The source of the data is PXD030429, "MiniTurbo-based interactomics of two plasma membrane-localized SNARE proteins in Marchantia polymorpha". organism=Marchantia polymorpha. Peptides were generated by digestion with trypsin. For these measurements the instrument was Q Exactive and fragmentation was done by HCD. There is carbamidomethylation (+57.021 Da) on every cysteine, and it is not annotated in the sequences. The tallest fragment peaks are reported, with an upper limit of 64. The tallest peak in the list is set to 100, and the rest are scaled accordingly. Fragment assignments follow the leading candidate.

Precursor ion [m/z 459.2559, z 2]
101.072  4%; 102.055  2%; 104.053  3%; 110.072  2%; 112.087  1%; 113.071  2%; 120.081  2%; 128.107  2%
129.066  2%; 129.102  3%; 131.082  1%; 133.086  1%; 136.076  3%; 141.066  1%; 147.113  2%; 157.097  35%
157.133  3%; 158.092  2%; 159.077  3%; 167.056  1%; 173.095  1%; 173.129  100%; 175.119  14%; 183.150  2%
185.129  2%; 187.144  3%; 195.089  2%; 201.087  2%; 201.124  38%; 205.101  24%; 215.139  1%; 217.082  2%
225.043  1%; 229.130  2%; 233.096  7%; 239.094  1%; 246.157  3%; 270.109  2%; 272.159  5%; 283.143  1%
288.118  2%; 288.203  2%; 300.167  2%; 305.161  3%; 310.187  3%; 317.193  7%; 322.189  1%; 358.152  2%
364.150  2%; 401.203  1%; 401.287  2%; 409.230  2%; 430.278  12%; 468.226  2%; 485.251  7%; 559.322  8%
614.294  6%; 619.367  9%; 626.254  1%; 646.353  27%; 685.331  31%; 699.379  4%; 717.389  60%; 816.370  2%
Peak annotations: 175.119 (y1+), 246.157 (y2+), 317.193 (y3+), 430.278 (y4+), 559.322 (y5+), 646.353 (y6+), 717.389 (y7+), 201.124 (b2+), 272.159 (b3+), 158.092 (y1-NH3+), 229.130 (y2-NH3+), 300.167 (y3-NH3+), 699.379 (y7-H2O+), 173.129 (a2+), 131.082 (AS-CO internal), 141.066 (AS-H2O internal), 157.133 (LA-CO internal), 159.077 (AS internal), 185.129 (LA internal), 217.082 (SE internal), 270.109 (ASE-H2O internal), 288.118 (ASE internal), 401.203 (LASE internal), 102.055 (imm E), 112.087 (imm R-NH3)
Peptide call: SLASELAAR
P(correct): 99%
Molecular formula: C38H68N12O14
Calculated mass: 916.4978 Da
Mass error: -0.6 ppm
Bond coverage: 7 of 8
Measured neutral mass: 916.497 Da
Peptide ends: one end was not made by the enzyme